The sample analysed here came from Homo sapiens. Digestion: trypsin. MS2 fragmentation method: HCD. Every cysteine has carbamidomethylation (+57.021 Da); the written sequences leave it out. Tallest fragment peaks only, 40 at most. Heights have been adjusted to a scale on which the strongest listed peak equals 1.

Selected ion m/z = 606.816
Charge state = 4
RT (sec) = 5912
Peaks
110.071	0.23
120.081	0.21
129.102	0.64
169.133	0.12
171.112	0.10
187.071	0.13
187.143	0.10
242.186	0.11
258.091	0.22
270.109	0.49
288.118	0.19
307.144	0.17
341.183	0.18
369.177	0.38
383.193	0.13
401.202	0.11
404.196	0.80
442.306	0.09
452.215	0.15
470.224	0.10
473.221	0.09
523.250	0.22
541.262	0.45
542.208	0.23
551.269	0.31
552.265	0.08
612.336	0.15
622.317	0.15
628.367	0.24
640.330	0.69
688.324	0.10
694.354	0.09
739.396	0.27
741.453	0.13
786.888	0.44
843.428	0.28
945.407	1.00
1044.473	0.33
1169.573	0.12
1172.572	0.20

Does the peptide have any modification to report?
Yes, as follows: deamidation on N4.

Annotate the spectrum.
307.144 y2
404.196 y3
551.269 y4
688.324 y5
945.407 y7
1044.473 y8
1172.572 y9
786.888 y13 2+
843.428 y14 2+
369.177 b4
640.330 b7
739.396 b8
129.102 y1-H2O
552.265 b6-NH3
622.317 b7-H2O
169.133 a2
341.183 a4
612.336 a7
171.112 int. AV
187.071 int. GE
242.186 int. LK
258.091 int. PC
270.109 int. PGN(+0.98)
288.118 int. GET
401.202 int. LGET
442.306 int. TLKV
470.224 int. PGN(+0.98)VT
541.262 int. PGN(+0.98)VTA
110.071 imm(H)
120.081 imm(F)

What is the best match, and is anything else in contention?
- VPGN(+0.98)VTAVLGETLKVPCHFPCK (confidence 0.95)

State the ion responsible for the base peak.
The signal at m/z 945.407 corresponds to y7, namely the last 7 residues (PCHFPCK), charge 1+.

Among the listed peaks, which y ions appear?
y2, y3, y4, y5, y7, y8, y9, y13 and y14.

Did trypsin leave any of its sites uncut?
Missed cleavage count: 1; located after K14.